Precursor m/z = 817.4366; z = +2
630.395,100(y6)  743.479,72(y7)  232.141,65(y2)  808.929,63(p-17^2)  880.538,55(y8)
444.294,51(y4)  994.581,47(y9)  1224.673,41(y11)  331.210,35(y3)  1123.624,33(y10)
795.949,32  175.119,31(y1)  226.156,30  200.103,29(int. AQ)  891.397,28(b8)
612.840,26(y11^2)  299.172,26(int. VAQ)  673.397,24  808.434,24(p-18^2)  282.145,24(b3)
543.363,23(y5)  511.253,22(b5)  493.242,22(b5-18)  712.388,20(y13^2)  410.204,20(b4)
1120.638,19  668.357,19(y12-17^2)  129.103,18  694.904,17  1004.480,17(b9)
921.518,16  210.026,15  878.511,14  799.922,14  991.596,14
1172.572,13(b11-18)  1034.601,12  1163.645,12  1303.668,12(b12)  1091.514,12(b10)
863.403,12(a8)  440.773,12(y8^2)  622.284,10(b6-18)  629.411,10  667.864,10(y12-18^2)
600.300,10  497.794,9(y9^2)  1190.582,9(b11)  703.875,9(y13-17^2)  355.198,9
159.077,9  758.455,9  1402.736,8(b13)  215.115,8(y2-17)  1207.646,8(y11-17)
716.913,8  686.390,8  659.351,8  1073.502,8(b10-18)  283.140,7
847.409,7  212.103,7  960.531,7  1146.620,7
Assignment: (pyro)-QVAQTENHLSVLVGR
Confidence in the match: high
Other candidates: nothing close
Molecular formula: C70H116N22O23; Calculated mass: 1632.8584 Da; Error: +0.2 ppm; Intensity explained: 75%; Bonds covered: 13 of 14; Precursor neutral mass: 1632.859 Da

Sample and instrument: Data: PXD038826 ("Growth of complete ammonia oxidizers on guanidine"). The sample was obtained from Candidatus Nitrospira inopinata. Enzyme used for proteolysis: trypsin. Instrument: Q Exactive HF, HCD.